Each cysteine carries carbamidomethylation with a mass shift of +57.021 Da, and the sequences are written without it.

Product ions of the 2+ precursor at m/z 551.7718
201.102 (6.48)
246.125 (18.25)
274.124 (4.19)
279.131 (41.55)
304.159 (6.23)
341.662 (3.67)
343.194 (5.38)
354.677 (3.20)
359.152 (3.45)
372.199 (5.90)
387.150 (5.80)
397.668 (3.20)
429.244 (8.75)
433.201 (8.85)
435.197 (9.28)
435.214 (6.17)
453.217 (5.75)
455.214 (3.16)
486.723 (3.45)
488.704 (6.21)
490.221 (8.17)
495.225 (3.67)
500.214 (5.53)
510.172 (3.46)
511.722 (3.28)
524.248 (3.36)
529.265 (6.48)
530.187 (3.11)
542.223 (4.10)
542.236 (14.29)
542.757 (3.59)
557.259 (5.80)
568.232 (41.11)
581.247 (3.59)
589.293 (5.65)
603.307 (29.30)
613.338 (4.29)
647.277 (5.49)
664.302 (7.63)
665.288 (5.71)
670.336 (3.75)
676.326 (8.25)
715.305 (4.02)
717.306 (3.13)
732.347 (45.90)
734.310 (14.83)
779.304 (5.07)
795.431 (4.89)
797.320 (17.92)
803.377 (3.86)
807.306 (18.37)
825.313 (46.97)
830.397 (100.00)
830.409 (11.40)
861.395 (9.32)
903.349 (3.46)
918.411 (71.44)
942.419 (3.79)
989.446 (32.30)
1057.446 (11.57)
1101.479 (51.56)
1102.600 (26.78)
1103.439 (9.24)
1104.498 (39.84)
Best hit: LAGEEGLEER [99%]
Modifications: none; Formula: C45H75N13O19; Theoretical neutral mass: 1101.5302 Da; Intensity explained: 26%; Bonds covered: 8 of 9; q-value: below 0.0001; Source protein: 4-phytase (Amuc_0145, B2ULU5); Position in protein: 157-166; Protein's organism: Akkermansia muciniphila; Residues whose order the peaks leave open: E9-R10
Fragment ions:
304.159	y2
387.150	AGEE internal
433.201	y3
495.225	y9^2
542.757	precursor-H2O^2
557.259	b6
603.307	y5
670.336	b7
732.347	y6
861.395	y7
918.411	y8
989.446	y9

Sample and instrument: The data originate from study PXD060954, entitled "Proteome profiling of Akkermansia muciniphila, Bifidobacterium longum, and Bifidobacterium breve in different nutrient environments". The biological source of the sample is Akkermansia muciniphila ATCC BAA-835. Conditions of this sample: strain: ATCC BAA-835; treatment: monoculture; medium: BHI base medium; material: cell pellet; time: 24 h. The protein sample was treated with trypsin for digestion. The measurements were made on timsTOF Pro.